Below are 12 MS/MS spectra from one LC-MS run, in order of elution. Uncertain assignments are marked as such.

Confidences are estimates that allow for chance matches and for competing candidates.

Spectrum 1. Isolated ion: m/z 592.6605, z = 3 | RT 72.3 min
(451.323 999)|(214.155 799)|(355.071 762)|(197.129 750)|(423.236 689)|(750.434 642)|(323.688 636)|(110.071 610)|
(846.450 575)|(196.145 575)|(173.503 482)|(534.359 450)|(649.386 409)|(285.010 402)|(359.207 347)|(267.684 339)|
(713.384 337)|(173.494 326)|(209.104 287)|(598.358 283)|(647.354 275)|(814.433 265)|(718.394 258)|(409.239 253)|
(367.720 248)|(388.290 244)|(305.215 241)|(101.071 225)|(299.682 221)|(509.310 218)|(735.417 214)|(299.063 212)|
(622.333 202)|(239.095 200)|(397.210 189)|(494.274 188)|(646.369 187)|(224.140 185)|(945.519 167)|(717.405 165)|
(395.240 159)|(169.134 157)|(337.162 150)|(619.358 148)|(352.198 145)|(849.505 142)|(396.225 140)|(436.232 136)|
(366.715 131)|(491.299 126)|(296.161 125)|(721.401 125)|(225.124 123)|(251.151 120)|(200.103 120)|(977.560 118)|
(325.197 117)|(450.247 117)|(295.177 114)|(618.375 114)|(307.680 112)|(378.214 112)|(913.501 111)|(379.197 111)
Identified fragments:
* 101.071 = a1
* 110.071 = imm(H)
* 200.103 = AQ internal
* 209.104 = HA internal
* 214.155 = a2
* 224.140 = b2-H2O
* 225.124 = b2-NH3
* 251.151 = LH internal
* 267.684 = y2-CH4SO++
* 295.177 = b3-H2O
* 296.161 = b3-NH3
* 299.682 = y2++
* 305.215 = tag ion
* 323.688 = b6-H2O++
* 337.162 = HAQ internal
* 352.198 = TLH internal
* 359.207 = b7-H2O++
* 396.225 = b4-H2O
* 397.210 = b4-NH3
* 423.236 = b8-H2O++
* 436.232 = HAQV internal
* 450.247 = LHAQ internal
* 451.323 = y1
* 509.310 = b5-H2O
* 534.359 = y2-CH4SO
* 598.358 = y2
* 646.369 = b6-H2O
* 647.354 = b6-NH3
* 649.386 = y3-CH4SO
* 713.384 = y3
* 717.405 = b7-H2O
* 718.394 = b7-NH3
* 735.417 = b7
* 750.434 = y4-CH4SO
* 814.433 = y4
* 846.450 = b8-NH3
* 849.505 = y5-CH4SO
* 913.501 = y5
* 945.519 = b9-NH3
* 977.560 = y6-CH4SO
Candidate: QIATLHAQVTDM(+15.99)K(+304.21), 99%
Chemical formula: C70[13C]7H131N19[15N]2O24S; Bond coverage: 6 of 12; Source protein: Myosin-9 (Myh9, Q8VDD5)

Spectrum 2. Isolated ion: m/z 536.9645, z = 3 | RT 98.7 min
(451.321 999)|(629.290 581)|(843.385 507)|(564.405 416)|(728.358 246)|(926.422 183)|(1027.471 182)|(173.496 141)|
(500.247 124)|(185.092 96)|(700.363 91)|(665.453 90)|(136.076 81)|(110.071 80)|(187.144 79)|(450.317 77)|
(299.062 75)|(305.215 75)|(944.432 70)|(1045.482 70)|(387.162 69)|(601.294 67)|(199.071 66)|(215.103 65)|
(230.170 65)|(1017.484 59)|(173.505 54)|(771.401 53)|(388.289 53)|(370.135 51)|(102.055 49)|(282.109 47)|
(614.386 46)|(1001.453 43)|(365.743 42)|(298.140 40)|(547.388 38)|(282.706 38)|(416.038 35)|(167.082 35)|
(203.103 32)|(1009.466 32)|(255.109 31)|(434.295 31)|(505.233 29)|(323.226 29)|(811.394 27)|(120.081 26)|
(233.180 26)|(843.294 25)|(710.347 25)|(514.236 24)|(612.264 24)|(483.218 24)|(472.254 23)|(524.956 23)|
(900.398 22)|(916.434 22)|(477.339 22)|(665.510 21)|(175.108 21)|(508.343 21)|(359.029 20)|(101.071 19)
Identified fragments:
* 102.055 = imm(E)
* 175.108 = TT-CO internal
* 185.092 = TT-H2O internal
* 203.103 = TT internal
* 215.103 = VD internal
* 255.109 = b2-NH3
* 282.706 = y2++
* 305.215 = tag ion
* 370.135 = b3-NH3
* 387.162 = b3
* 434.295 = y1-NH3
* 451.321 = y1
* 472.254 = a4
* 483.218 = b4-NH3
* 500.247 = b4
* 514.236 = b9-H2O++
* 564.405 = y2
* 601.294 = a5
* 612.264 = b5-NH3
* 629.290 = b5
* 665.453 = y3
* 700.363 = a6
* 710.347 = b6-H2O
* 728.358 = b6
* 843.385 = b7
* 916.434 = a8
* 926.422 = b8-H2O
* 944.432 = b8
* 1017.484 = a9
* 1027.471 = b9-H2O
* 1045.482 = b9
Candidate: DRDLEVDTTLK(+304.21), 99%
Chemical formula: C62[13C]7H118N16[15N]2O25; Bond coverage: 8 of 10; Source protein: Collagen alpha-1(I) chain (Col1a1, P11087)

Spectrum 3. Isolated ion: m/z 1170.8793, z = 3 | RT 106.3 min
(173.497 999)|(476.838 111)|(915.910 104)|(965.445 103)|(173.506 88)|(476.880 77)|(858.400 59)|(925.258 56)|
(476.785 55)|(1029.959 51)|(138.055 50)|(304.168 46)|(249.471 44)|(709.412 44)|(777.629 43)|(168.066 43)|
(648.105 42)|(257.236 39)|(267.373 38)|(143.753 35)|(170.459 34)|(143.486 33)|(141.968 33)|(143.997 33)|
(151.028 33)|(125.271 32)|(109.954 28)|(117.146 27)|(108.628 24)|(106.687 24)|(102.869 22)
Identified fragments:
* 709.412 = y3
* 858.400 = b12++
* 915.910 = b13++
* 965.445 = b14++
* 1029.959 = b15++
Candidate: (+304.21)-EEELEETGNQHN(+0.98)DVEVEEAGEEEEK(+304.21), 25%; (+304.21)-EEELEETGN(+0.98)QHNDVEVEEAGEEEEK(+304.21), 20%; (+304.21)-EEELEETGNQ(+0.98)HNDVEVEEAGEEEEK(+304.21), 10%
The site of the modification is ambiguous.

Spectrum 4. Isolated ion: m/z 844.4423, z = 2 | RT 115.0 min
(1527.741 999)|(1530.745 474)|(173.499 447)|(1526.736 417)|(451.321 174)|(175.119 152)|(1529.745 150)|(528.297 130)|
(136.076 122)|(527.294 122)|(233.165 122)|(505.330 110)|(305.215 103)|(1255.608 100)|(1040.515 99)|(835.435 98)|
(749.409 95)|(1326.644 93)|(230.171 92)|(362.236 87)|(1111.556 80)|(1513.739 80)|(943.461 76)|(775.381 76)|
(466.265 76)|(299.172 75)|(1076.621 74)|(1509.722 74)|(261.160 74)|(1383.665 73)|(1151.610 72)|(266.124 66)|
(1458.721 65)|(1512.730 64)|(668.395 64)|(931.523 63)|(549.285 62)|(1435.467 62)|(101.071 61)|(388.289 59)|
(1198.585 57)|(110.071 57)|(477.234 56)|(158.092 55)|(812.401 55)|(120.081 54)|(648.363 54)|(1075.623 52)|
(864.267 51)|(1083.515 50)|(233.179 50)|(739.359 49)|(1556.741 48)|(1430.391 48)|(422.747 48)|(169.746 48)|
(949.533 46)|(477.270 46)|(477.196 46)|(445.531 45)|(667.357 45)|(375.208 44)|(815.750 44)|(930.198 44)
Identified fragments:
* 136.076 = imm(Y)
* 158.092 = y1-NH3
* 175.119 = y1
* 305.215 = tag ion
* 362.236 = b1
* 648.363 = b5
* 739.359 = y7
* 749.409 = b6
* 835.435 = prec-H2O++
* 931.523 = b8-H2O
* 949.533 = b8
* 1040.515 = y10
* 1111.556 = y11
* 1151.610 = b10
* 1198.585 = y12
* 1255.608 = y13
* 1326.644 = y14
Candidate: (+304.21)-GAGSATLSMAYAGAR, 99%
Chemical formula: C65[13C]7H119N19[15N]2O23S; Bond coverage: 9 of 14; Source protein: Malate dehydrogenase, mitochondrial (Mdh2, P08249); Specificity: one end was not made by the enzyme

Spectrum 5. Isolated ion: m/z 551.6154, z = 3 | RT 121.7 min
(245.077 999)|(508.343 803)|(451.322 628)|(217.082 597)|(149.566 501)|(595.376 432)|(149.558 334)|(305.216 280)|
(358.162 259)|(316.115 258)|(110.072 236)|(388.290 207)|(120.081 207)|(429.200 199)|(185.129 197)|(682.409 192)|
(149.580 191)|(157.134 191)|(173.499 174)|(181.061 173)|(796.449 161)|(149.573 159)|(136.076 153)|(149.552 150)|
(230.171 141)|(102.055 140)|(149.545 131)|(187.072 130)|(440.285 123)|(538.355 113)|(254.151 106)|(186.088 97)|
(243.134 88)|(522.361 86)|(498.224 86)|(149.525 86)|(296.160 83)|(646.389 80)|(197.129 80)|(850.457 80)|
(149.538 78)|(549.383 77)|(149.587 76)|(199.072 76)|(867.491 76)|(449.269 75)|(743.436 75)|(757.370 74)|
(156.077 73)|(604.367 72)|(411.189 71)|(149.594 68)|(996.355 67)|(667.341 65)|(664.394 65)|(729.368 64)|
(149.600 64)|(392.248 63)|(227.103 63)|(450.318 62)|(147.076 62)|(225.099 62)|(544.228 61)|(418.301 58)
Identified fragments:
* 102.055 = imm(E)
* 157.134 = LA-CO internal
* 185.129 = LA internal
* 186.088 = AN internal
* 187.072 = AD internal
* 217.082 = a2
* 243.134 = EL internal
* 245.077 = b2
* 305.216 = tag ion
* 316.115 = ADE internal
* 358.162 = b3
* 411.189 = b4-H2O
* 429.200 = b4
* 451.322 = y1
* 508.343 = y2
* 544.228 = b5
* 595.376 = y3
* 664.394 = y4-H2O
* 682.409 = y4
* 796.449 = y5
* 850.457 = y6-NH3
* 867.491 = y6
Candidate: DELADEIANSSGK(+304.21), 99%
Chemical formula: C62[13C]7H114N16[15N]2O28; Bond coverage: 10 of 12; Source protein: Myosin-9 (Myh9, Q8VDD5)

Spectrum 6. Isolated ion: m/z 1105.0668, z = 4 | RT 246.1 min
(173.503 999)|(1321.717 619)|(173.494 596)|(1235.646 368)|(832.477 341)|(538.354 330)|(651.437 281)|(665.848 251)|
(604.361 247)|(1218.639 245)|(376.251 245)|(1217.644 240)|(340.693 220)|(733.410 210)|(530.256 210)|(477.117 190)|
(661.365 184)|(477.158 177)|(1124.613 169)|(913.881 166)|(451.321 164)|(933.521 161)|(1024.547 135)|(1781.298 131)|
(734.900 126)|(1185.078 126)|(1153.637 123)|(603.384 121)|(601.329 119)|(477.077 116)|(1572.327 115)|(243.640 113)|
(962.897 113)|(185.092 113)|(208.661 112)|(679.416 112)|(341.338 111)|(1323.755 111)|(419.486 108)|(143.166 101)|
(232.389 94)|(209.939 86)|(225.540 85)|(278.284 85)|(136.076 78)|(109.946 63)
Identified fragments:
* 185.092 = PS internal
* 376.251 = b1
* 451.321 = y1
* 538.354 = y2
* 604.361 = b3
* 651.437 = y3
* 661.365 = y9++
* 733.410 = b4
* 832.477 = b5
* 933.521 = b6
* 1024.547 = y6
* 1217.644 = b9-H2O
* 1218.639 = b9-H2O iso1
* 1235.646 = b9
* 1321.717 = y9
Candidate: (+304.21)-ALDEVTSSQPPPPPPPPPPTQ(+0.98)EAQETTPSLDEELSK(+304.21) at M+1, 45%; (+304.21)-ALDEVTSSQPPPPPPPPPPTQEAQETTPSLDEELSK(+304.21) at M+2, 20%; (+304.21)-ALDEVTSSQPPPPPPPPPPTQEAQ(+0.98)ETTPSLDEELSK(+304.21) at M+1, 20%
The 1 Da shift has two readings: isotope or deamidation.
Source protein: Drebrin (Dbn1, Q9QXS6)

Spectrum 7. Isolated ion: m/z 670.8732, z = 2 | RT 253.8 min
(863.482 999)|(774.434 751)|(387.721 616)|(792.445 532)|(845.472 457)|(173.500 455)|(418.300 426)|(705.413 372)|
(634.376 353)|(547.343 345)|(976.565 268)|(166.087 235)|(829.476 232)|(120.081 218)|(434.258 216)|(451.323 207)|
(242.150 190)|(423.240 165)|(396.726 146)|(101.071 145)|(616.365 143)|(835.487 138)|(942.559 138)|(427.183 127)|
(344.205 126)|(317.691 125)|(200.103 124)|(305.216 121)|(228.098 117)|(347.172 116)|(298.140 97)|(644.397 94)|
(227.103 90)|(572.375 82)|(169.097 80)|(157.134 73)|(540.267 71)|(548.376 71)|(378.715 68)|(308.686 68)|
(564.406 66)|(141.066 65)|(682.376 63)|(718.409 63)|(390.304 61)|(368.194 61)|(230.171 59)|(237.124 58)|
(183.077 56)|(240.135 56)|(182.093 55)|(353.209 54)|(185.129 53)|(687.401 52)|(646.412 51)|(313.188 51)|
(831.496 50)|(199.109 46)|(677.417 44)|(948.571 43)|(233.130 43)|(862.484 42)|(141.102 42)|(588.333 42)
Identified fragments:
* 101.071 = imm(Q)
* 120.081 = imm(F)
* 157.134 = AL-CO internal
* 166.087 = y1
* 185.129 = AL internal
* 200.103 = QA internal
* 237.124 = y2
* 242.150 = LQ internal
* 305.216 = tag ion
* 313.188 = ALQ internal
* 347.172 = y3-H2O
* 434.258 = b1
* 547.343 = b2
* 616.365 = b3-H2O
* 634.376 = b3
* 677.417 = a4
* 687.401 = b4-H2O
* 705.413 = b4
* 774.434 = b5-H2O
* 792.445 = b5
* 835.487 = a6
* 845.472 = b6-H2O
* 863.482 = b6
* 948.571 = a7
* 976.565 = b7
Candidate: (+304.21)-ELSASALQAF, 99%
Chemical formula: C54[13C]7H98N12[15N]2O19; Bond coverage: 9 of 9; Source protein: CCR4-NOT transcription complex subunit 10 (Cnot10, Q8BH15); Specificity: one end was not made by the enzyme

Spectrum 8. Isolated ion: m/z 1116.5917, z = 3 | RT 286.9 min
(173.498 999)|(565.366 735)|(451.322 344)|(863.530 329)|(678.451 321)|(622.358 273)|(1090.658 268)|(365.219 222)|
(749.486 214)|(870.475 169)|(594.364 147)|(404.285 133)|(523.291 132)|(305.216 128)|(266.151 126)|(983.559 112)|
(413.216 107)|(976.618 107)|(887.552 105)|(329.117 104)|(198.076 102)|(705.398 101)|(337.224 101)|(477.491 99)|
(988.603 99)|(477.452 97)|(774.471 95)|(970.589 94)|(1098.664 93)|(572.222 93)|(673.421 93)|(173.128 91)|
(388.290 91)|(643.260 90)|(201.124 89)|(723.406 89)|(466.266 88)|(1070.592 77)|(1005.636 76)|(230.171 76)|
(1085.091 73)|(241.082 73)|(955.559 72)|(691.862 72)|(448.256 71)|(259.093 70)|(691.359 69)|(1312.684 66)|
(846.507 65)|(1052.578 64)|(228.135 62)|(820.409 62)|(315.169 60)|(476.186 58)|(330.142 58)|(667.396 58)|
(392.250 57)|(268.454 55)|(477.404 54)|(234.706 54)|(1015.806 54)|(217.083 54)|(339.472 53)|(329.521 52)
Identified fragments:
* 173.128 = a2
* 201.124 = b2
* 266.151 = PPA internal
* 305.216 = tag ion
* 315.169 = SIN internal
* 330.142 = SGGQ internal
* 365.219 = VPPA internal
* 413.216 = NLNA internal
* 448.256 = b5-H2O
* 451.322 = y1
* 466.266 = b5
* 523.291 = PPAVTG internal
* 565.366 = y2
* 678.451 = y3
* 705.398 = b8-H2O
* 723.406 = b8
* 749.486 = y4
* 846.507 = y5-NH3
* 863.530 = y5
* 976.618 = y6
* 1052.578 = b11-H2O
* 1070.592 = b11
* 1090.658 = y7
Candidate: TVPPAVTGVTFLSGGQSEEEASINLNAINK(+304.21), 90%
Chemical formula: C140[13C]7H240N36[15N]2O50; Bond coverage: 11 of 29; Source protein: Fructose-bisphosphate aldolase A (Aldoa, P05064)

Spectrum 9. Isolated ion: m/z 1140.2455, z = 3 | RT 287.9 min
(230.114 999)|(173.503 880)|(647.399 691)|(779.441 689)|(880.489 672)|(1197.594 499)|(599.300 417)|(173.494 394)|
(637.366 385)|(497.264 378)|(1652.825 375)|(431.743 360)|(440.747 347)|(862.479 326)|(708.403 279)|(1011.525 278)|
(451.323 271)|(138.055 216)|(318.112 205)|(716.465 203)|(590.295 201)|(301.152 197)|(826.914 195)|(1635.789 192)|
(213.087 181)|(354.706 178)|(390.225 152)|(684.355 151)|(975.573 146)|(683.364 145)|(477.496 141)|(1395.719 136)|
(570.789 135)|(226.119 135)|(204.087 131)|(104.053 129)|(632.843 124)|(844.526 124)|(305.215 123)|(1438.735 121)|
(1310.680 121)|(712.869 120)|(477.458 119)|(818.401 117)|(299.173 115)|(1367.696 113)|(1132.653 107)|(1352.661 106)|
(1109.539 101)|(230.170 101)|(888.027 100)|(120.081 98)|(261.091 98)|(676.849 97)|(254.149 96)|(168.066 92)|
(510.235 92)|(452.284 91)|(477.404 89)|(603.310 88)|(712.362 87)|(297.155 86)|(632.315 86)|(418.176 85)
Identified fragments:
* 104.053 = imm(M)
* 120.081 = imm(F)
* 213.087 = y2-NH3
* 226.119 = APG internal
* 230.114 = y2
* 261.091 = ME internal
* 297.155 = APGA internal
* 299.173 = GIGA internal
* 301.152 = y3
* 305.215 = tag ion
* 318.112 = MEG internal
* 452.284 = b1
* 637.366 = b3
* 683.364 = PPAFNR internal
* 708.403 = b4
* 779.441 = b5
* 818.401 = y16-NH3++
* 826.914 = y16++
* 862.479 = b6-H2O
* 880.489 = b6
* 1011.525 = b7
* 1109.539 = y11-NH3
* 1197.594 = b9
* 1310.680 = b10
* 1367.696 = b11
* 1438.735 = b12
* 1635.789 = y16-NH3
* 1652.825 = y16
Candidate: (+304.21)-FGQAATMEGIGAIGGTPPAFNRPAPGAEFAPN, 90%
Chemical formula: C147[13C]7H233N39[15N]2O45S; Bond coverage: 13 of 31; Source protein: Non-POU domain-containing octamer-binding protein (Nono, Q99K48); Specificity: one end was not made by the enzyme

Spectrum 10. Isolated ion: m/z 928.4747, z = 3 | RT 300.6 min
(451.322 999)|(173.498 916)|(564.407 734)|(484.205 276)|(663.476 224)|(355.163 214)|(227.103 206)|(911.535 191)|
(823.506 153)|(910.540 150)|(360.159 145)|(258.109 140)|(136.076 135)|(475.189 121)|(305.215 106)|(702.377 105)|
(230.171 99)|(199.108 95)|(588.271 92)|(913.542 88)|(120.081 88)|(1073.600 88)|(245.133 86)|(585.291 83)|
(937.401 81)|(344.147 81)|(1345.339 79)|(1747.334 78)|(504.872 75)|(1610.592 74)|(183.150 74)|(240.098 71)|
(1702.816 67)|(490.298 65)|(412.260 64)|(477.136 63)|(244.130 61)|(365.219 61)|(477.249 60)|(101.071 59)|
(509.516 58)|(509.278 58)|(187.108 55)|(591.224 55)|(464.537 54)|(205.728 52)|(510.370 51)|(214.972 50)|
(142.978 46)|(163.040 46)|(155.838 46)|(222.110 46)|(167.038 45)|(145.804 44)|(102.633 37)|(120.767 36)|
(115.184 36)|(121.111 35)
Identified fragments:
* 101.071 = imm(Q)
* 136.076 = imm(Y)
* 245.133 = b2
* 305.215 = tag ion
* 344.147 = DLD internal
* 355.163 = PEQ internal
* 360.159 = b3
* 412.260 = y4++
* 451.322 = y1
* 475.189 = MDLD internal
* 484.205 = PEQE internal
* 564.407 = y2
* 588.271 = b5
* 663.476 = y3
* 823.506 = y4
* 910.540 = y5
* 1073.600 = y6
Candidate: LMDLDVEQLGIPEQEYSC(+57.02)VIK(+304.21), 90%
Chemical formula: C116[13C]7H200N26[15N]2O40S2; Bond coverage: 9 of 20; Source protein: Proliferating cell nuclear antigen (Pcna, P17918)

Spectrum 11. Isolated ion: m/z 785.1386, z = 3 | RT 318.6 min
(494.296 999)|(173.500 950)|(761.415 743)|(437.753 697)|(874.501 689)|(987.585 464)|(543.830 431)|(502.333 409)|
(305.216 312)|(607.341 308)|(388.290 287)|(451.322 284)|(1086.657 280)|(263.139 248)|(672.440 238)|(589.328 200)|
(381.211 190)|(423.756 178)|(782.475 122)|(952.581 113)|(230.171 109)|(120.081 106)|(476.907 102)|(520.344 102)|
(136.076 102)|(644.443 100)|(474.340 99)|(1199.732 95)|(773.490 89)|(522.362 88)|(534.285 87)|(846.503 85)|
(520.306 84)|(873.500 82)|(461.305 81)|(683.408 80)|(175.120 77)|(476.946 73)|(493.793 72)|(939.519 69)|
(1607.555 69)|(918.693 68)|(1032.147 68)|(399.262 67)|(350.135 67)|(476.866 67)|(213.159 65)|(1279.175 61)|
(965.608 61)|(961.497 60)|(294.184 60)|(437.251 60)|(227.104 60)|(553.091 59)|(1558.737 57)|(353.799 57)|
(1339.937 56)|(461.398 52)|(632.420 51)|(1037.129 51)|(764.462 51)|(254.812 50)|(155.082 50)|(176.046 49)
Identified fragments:
* 120.081 = imm(F)
* 263.139 = y2
* 305.216 = tag ion
* 520.306 = b3
* 589.328 = b4-H2O
* 607.341 = b4
* 761.415 = b6
* 764.462 = y4-H2O
* 782.475 = y4
* 846.503 = a7
* 874.501 = b7
* 952.581 = y6
* 987.585 = b8
* 1037.129 = b16-H2O++
* 1086.657 = b9
* 1199.732 = b10
Candidate: (+304.21)-GASSPGILVLTTGLSK(+304.21)PF, 99%
Chemical formula: C96[13C]14H183N21[15N]4O30; Bond coverage: 10 of 17; Source protein: Rho guanine nucleotide exchange factor 7 (Arhgef7, Q9ES28); Specificity: one end was not made by the enzyme

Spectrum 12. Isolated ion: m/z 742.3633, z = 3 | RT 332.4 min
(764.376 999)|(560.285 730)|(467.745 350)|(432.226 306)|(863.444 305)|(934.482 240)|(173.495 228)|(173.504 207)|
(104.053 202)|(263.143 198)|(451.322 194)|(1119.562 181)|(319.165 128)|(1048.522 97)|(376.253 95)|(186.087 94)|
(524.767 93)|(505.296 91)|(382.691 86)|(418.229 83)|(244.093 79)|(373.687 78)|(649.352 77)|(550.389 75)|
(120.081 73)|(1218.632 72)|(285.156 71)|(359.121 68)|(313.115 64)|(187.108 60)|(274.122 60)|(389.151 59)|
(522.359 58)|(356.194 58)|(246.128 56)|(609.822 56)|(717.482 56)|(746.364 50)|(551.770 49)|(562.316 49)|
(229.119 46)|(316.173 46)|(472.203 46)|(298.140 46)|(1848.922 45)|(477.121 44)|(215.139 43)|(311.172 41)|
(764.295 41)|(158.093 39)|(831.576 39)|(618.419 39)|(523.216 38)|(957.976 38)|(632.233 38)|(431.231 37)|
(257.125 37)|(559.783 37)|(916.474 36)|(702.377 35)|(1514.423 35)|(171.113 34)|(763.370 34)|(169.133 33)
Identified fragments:
* 104.053 = imm(M)
* 244.093 = DGA internal
* 257.125 = ANA internal
* 263.143 = y2
* 285.156 = VAN internal
* 356.194 = VANA internal
* 359.121 = DGAD internal
* 376.253 = b1
* 389.151 = DC(+57.02)I internal
* 505.296 = b2
* 562.316 = b3
* 649.352 = b4
* 746.364 = b5-H2O
* 764.376 = b5
* 863.444 = b6
* 916.474 = b7-H2O
* 934.482 = b7
* 1048.522 = b8
* 1119.562 = b9
* 1218.632 = b10
Candidate: (+304.21)-AEGSDVANAVLDGADC(+57.02)IML, 99%
Chemical formula: C86[13C]7H154N22[15N]2O34S2; Bond coverage: 11 of 18; Source protein: Pyruvate kinase PKM (Pkm, P52480); Specificity: one end was not made by the enzyme

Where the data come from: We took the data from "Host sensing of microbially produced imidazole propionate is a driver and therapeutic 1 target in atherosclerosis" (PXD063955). Sample origin: Mus musculus. The proteins underwent trypsin digestion. The spectra come from Orbitrap Fusion, and fragmentation was by HCD.